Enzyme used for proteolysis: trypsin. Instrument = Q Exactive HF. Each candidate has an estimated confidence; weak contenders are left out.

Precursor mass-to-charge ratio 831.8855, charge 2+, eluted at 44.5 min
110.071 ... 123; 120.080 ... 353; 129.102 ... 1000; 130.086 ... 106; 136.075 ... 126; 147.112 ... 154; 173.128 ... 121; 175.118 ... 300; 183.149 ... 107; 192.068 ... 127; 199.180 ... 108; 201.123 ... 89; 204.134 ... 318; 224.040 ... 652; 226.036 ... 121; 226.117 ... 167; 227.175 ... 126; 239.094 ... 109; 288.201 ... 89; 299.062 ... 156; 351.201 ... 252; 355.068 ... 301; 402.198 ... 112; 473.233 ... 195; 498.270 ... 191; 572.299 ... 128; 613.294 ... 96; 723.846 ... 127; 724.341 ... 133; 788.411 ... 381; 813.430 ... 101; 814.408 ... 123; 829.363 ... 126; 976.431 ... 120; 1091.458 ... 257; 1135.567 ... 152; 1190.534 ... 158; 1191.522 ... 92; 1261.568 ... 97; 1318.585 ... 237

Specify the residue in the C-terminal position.
K, lysine.

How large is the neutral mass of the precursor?
Multiplying (m/z − 1.00728) by 2 gives a neutral mass of 1661.756 Da.

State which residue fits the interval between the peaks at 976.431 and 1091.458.
Taking the difference yields 115.027, in agreement with aspartate (D), residue mass 115.027.

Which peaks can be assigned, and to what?
y1 at 147.112 | y2 at 204.134 | y3 at 351.201 | y4 at 498.270 | y5 at 613.294 | y7 at 829.363 | y8 at 976.431 | y9 at 1091.458 | y10 at 1190.534 | y11 at 1261.568 | y12 at 1318.585 | y13^2 at 723.846 | b4 at 402.198 | b5 at 473.233 | b6 at 572.299 | y1-H2O at 129.102 | y1-NH3 at 130.086 | F immonium at 120.080 | y13^2 M+1 at 724.341

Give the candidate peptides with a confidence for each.
TDKGAVDFSEDFFGK (confidence 99%)

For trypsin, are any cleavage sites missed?
Yes, 1: after K3.